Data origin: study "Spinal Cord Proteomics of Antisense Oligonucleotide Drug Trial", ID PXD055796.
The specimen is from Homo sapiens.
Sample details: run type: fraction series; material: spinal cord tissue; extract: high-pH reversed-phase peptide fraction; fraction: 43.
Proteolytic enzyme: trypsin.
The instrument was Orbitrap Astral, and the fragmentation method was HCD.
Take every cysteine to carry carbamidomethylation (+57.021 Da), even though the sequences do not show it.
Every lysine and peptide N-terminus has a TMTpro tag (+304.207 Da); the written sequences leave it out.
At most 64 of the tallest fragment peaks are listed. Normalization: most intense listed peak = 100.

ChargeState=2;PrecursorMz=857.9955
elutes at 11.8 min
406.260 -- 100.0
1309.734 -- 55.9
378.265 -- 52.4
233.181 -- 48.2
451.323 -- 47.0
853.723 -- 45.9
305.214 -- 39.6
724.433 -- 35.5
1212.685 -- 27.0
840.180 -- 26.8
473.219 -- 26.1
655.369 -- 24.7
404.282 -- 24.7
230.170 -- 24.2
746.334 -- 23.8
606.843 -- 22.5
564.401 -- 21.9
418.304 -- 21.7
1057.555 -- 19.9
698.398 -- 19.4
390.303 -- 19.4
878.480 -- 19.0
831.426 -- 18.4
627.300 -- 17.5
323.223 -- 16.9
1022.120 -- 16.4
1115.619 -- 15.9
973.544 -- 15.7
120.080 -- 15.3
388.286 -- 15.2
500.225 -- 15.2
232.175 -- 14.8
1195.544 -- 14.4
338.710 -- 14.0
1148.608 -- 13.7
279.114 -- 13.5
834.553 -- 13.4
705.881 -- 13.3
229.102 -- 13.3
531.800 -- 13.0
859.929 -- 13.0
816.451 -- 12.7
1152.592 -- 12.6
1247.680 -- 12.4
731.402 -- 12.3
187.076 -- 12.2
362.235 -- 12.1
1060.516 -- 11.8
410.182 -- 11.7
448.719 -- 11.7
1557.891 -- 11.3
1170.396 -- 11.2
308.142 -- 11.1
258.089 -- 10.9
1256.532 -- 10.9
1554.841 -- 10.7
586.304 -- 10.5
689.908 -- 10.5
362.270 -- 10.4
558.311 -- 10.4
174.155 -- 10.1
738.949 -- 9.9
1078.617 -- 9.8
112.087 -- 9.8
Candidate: TPPMFLCIK
Conf.: 99%
Precursor mass error: -2.5 ppm; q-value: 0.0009; Source protein: Nuclear receptor coactivator 7 (NCOA7, Q8NI08); Order not shown by the fragments: none
Peaks accounted for: 451.323 (y_1); 564.401 (y_2); 724.433 (y_3); 1115.619 (y_6); 558.311 (y_6 2+); 1212.685 (y_7); 606.843 (y_7 2+); 1309.734 (y_8); 655.369 (y_8 2+); 406.260 (b_1); 731.402 (b_4); 878.480 (b_5); 973.544 (b_6-H2O); 378.265 (a_1); 473.219 (internal-PPMF); 586.304 (internal-PPMFL); 746.334 (internal-PPMFLC); 120.080 (Imm-F); 305.214 (whole tag)